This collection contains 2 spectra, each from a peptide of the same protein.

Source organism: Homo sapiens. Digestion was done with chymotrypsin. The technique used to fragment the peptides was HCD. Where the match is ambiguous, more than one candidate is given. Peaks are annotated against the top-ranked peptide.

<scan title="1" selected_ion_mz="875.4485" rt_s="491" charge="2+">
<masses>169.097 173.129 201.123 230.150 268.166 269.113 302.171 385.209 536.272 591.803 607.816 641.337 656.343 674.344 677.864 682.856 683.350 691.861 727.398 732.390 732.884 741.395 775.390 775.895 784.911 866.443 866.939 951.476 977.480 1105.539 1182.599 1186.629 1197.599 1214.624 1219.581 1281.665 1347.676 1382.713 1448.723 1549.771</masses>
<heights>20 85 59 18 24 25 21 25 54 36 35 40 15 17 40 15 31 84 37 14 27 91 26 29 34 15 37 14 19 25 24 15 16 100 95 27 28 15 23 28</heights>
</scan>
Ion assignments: int(PA) (169.097), a(2) (173.129), b(2) (201.123), int(TK) (230.150), int(PAV) (268.166), y(2) (269.113), b(3) (302.171), b(4)-H2O (385.209), y(5) (536.272), b(11) 2+ (607.816), b(12) 2+ (656.343), y(12) 2+ (674.344), b(13)-H2O 2+ (682.856), b(13)-NH3 2+ (683.350), b(13) 2+ (691.861), b(14)-H2O 2+ (732.390), b(14)-NH3 2+ (732.884), b(14) 2+ (741.395), y(14) 2+ (775.390), y(14) 2+ isotope (775.895), b(15) 2+ (784.911), precursor-H2O 2+ (866.443), precursor-NH3 2+ (866.939), y(9) (977.480), y(10) (1105.539), a(11) (1186.629), b(11)-NH3 (1197.599), b(11) (1214.624), y(11) (1219.581), y(12) (1347.676), b(13) (1382.713), y(13) (1448.723), y(14) (1549.771)
Suggested sequence: TVTTKNQNRGNPAVSY, confident

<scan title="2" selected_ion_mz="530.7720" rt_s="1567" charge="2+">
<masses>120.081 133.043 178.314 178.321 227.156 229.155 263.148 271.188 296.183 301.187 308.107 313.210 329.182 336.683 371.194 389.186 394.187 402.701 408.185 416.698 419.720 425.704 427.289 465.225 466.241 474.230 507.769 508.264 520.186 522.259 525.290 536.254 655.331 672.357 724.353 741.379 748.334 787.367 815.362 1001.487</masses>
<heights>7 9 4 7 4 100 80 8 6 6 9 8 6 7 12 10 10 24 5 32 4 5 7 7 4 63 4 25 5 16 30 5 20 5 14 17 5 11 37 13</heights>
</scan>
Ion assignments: immonium F (120.081), immonium C(cam) (133.043), y(2) (229.155), b(4) 2+ (263.148), b(2)-NH3 (296.183), int(FC[Carbamidomethyl]) (308.107), b(2) (313.210), b(5) 2+ (336.683), y(3) (389.186), b(6)-NH3 2+ (408.185), b(6) 2+ (416.698), b(7) 2+ (465.225), b(4)-NH3 (508.264), int(PDFC[Carbamidomethyl]) (520.186), precursor-NH3 2+ (522.259), b(4) (525.290), y(4) (536.254), b(5)-NH3 (655.331), b(5) (672.357), y(6) (748.334), b(6)-NH3 (815.362)
Suggested sequence: RRPDFC[Carbamidomethyl]PL, confident

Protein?
IgGFc-binding protein (FCGBP, Q9Y6R7).